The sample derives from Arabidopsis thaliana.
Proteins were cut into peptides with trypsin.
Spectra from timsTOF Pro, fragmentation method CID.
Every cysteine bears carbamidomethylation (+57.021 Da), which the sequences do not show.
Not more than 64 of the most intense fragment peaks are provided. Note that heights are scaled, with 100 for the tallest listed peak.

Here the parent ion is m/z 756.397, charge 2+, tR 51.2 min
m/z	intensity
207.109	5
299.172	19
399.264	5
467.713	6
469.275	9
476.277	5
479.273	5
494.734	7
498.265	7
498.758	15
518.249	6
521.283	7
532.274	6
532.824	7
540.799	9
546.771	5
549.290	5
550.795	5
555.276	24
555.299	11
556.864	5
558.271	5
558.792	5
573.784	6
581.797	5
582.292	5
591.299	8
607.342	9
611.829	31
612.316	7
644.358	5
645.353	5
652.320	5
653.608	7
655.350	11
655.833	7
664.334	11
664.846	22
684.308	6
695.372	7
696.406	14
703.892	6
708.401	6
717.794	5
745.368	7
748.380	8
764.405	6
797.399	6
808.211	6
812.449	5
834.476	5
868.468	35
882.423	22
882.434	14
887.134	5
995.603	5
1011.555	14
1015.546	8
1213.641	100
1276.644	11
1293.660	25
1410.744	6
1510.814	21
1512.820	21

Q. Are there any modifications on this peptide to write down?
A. Negative.

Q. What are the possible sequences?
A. LANPTFGDLNHLIS - confident

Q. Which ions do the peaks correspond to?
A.
ion	m/z
y11	1213.641
y8	868.468
b12	1293.660
b3	299.172
y6	696.406
b12-NH3	1276.644
y12++	664.334
y4	469.275
b13-NH3++	695.372
y12-NH3++	655.833
b11-H2O++	581.797
y10++	558.792

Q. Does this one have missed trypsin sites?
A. Zero missed sites.

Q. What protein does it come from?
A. Tubulin beta-4 chain (TUBB4, P24636), residues 217 to 230 (shared; other genes: 3).